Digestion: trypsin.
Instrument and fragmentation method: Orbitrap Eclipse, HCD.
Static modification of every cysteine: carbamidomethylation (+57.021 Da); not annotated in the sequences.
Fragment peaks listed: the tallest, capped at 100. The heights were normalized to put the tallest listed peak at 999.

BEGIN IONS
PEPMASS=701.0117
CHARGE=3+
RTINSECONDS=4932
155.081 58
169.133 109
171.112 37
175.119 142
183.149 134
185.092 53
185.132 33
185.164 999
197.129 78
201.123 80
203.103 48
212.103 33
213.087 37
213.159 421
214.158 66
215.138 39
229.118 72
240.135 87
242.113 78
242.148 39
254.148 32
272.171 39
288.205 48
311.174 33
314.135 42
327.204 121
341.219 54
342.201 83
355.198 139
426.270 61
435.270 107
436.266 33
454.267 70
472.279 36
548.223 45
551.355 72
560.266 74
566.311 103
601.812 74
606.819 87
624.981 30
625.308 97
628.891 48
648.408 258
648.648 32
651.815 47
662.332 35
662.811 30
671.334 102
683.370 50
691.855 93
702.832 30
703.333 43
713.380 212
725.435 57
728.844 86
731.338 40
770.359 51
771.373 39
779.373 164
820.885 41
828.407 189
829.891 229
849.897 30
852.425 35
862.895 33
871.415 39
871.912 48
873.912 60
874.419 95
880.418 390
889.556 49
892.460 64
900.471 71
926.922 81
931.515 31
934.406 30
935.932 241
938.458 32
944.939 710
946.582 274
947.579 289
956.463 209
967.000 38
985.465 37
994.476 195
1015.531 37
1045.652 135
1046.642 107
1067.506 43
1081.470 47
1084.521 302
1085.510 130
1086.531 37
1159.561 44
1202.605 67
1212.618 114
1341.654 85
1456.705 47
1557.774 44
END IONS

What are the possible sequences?
LVETTTDEKQQDFMFLR
Estimated confidence: 0.99

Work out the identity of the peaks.
- y1+, 175.12
- y2+, 288.21
- y3+, 435.27
- y4+, 566.31
- y5+, 713.38
- y6+, 828.41
- y7+, 956.46
- y8+, 1084.52
- y9+, 1212.62
- y9++, 606.82
- y10+, 1341.65
- y10++, 671.33
- y11+, 1456.71
- y11++, 728.84
- y12++, 779.37
- y13++, 829.89
- y14++, 880.42
- y15++, 944.94
- y16++, 994.48
- b2+, 213.16
- b3+, 342.20
- y7-H2O+, 938.46
- y8-NH3+, 1067.51
- y10-H2O++, 662.33
- y10-NH3++, 662.81
- y12-H2O++, 770.36
- y13-H2O++, 820.89
- y14-NH3++, 871.91
- y15-H2O++, 935.93
- y16-H2O++, 985.47
- b8-H2O+, 871.42
- a2+, 185.16
- int TT-H2O, 185.09
- int VE-CO, 201.12
- int TT, 203.10
- int VE, 229.12

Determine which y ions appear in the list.
y1, y2, y3, y4, y5, y6, y7, y8, y9, y10, y11, y12, y13, y14, y15 and y16.

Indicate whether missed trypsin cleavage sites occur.
The chain stayed uncut after K9, which makes 1.